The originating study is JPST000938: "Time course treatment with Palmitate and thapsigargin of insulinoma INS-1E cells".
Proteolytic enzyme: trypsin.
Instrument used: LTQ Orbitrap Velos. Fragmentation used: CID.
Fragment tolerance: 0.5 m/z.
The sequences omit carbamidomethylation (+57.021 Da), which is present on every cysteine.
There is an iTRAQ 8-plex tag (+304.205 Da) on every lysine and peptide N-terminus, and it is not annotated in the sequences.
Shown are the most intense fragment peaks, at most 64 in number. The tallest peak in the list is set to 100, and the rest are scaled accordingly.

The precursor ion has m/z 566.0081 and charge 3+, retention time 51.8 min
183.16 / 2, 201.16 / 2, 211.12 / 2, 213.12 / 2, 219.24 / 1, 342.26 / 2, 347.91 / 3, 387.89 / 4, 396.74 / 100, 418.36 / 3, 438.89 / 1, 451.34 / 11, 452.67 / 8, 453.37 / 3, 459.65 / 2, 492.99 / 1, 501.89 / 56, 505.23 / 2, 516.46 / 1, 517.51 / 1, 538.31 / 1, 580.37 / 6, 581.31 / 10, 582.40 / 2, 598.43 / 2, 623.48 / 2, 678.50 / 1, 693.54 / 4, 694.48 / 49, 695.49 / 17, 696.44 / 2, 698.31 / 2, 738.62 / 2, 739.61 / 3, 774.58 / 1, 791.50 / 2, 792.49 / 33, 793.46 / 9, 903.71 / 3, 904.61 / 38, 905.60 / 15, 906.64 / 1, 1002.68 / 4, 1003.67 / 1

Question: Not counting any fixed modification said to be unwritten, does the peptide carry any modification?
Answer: No, none.

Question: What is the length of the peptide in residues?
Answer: The peptide has 9 residues.

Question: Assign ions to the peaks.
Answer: b3^2 347.91, y4^2 396.74, b1 418.36, y1 451.34, b5^2 452.67, y2 580.37, b2 581.31, b2 iso1 582.40, b8^2 623.48, b3 694.48, b4 791.50, y4 792.49, y4 iso1 793.46, b5 904.61, y6 1002.68, y6 iso1 1003.67

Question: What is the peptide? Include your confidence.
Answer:
1. IYIPLPDEK (99%)

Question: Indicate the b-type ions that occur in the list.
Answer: b1, b2, b3, b4, b5 and b8.

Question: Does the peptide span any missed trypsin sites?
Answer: None.

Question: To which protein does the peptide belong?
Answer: Transitional endoplasmic reticulum ATPase (Vcp, P46462, Rattus norvegicus), residues 643 to 651.